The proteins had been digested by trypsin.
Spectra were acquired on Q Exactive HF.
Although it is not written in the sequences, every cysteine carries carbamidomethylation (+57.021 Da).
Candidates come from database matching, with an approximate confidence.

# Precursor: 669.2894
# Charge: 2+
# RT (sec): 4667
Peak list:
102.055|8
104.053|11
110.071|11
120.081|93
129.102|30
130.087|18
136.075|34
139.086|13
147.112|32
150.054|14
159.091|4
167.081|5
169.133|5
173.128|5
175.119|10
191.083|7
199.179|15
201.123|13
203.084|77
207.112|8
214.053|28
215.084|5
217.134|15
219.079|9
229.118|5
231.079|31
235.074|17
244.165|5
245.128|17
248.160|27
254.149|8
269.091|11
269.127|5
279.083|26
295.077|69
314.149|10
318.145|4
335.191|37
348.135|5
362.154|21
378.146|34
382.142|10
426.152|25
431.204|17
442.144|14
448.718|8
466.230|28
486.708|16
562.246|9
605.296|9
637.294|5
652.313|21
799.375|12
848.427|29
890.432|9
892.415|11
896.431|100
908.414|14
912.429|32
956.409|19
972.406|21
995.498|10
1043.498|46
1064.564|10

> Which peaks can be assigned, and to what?
y1 +K 147.112
y2 +T 248.160
y3 +S 335.191
y4 +M 466.230
y5 +W 652.313
y6 +F 799.375
y7 +P 896.431
y7 2+ 448.718
y8 +F 1043.498
b2 +M(ox)M(ox) 295.077
b3 +F 442.144
y1-H2O 129.102
y1-NH3 130.087
y5-NH3 2+ 318.145
b2-CH4SO 231.079
b3-CH4SO 378.146
MS-CO internal 191.083
FP-CO internal 217.134
MS internal 219.079
FP internal 245.128
PFW internal 431.204
PFWM internal 562.246
immonium M 104.053
immonium F 120.081
immonium W 159.091

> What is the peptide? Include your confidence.
1) M(ox)M(ox)FPFWMSTK | 0.99

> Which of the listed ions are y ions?
y1, y2, y3, y4, y5, y6, y7 and y8.

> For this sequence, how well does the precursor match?
The computed m/z is 669.2900; the error is therefore -0.9 ppm.